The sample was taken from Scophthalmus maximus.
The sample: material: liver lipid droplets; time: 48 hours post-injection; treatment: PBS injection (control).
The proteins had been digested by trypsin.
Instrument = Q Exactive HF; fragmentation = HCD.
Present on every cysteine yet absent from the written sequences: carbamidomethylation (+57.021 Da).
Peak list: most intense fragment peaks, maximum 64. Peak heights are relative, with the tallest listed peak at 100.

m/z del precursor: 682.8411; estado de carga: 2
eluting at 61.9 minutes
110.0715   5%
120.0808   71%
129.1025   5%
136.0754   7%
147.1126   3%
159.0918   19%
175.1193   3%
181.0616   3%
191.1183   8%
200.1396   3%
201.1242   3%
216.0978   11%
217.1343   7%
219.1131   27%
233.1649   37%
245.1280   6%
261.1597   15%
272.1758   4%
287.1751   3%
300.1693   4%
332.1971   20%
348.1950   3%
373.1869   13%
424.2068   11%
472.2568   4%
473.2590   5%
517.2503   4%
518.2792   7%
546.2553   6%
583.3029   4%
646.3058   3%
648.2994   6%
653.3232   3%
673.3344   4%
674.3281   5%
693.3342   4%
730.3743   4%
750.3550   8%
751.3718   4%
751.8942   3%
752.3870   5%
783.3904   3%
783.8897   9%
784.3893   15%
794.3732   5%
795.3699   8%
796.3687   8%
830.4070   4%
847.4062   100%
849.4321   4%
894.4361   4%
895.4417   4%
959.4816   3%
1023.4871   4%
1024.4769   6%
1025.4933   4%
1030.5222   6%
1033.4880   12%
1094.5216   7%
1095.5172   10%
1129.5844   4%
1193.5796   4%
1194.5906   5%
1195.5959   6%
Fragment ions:
ion	m/z
y8	847.4062
immonium F	120.0808
int FL-CO	233.1649
b2	219.1131
b3	332.1971
immonium W	159.0918
int FL	261.1597
y9	1033.4880
y8 2+	424.2068
y7	750.3550
a2	191.1183
b4	518.2792
parent-NH3 2+	674.3281
int LW-CO	272.1758
int LW	300.1693
y9 2+	517.2503
y6	693.3342
y1	175.1193
Top candidate: AFLWPGFGENAR, 99%
Modified residues: none
Elemental formula: C65H89N17O16
Calculated monoisotopic mass: 1363.6673 Da
Explained intensity: 60%
Bonds covered: 6 of 11
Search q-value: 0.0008
Termini: one end was not made by the enzyme
Order not fixed by the main ion series: A1-F2, F7-A11